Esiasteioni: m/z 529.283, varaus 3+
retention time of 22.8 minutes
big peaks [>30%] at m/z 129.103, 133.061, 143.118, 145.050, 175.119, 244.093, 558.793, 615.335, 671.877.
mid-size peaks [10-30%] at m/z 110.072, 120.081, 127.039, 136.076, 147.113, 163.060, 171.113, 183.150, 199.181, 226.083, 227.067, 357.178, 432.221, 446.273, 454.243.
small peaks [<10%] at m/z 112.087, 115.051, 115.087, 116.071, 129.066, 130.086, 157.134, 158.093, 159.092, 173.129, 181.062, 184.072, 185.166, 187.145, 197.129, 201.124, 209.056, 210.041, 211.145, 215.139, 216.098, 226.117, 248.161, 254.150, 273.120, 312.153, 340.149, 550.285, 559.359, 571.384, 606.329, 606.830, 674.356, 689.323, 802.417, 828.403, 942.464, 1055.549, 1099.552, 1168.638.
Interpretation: DQLIGTLRQEAADR
Posterior probability: 90%
Could also be: none in contention
Elemental formula: C65H112N22O24 | Theoretical neutral mass: 1584.8220 Da | Explained intensity: 53% | Order not fixed by the main ion series: D1-Q2, G5-R8, Q9-E10, A11-D13
Fragment assignments: 244.09 -> b2, 175.12 -> y1, 558.79 -> y10(2+), 671.88 -> y12(2+), 615.34 -> y11(2+), 143.12 -> internal-IG-CO, 227.07 -> b2-NH3, 357.18 -> b3, 226.08 -> b2-H2O, 432.22 -> y4, 171.11 -> internal-IG, 216.10 -> a2, 158.09 -> y1-NH3, 689.32 -> y6, 187.15 -> internal-TL-CO, 828.40 -> y7-NH3, 215.14 -> internal-TL, 1099.55 -> y10-NH3, 197.13 -> internal-TL-H2O, 606.83 -> y11-H2O(2+) 13C, 112.09 -> imm R-NH3, 340.15 -> b3-NH3, 606.33 -> y11-H2O(2+), 273.12 -> y2-NH3

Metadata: Organism: Nitrospira moscoviensis. Sample conditions: strain: M-1; genome: NZ_CP011801.1; material: cells; medium: NOB mineral salts medium with nitrite; setting: membrane bioreactor, steady state; extract: membrane protein fraction (DDM solubilised). Protease used: trypsin. Note that the instrument was Q Exactive.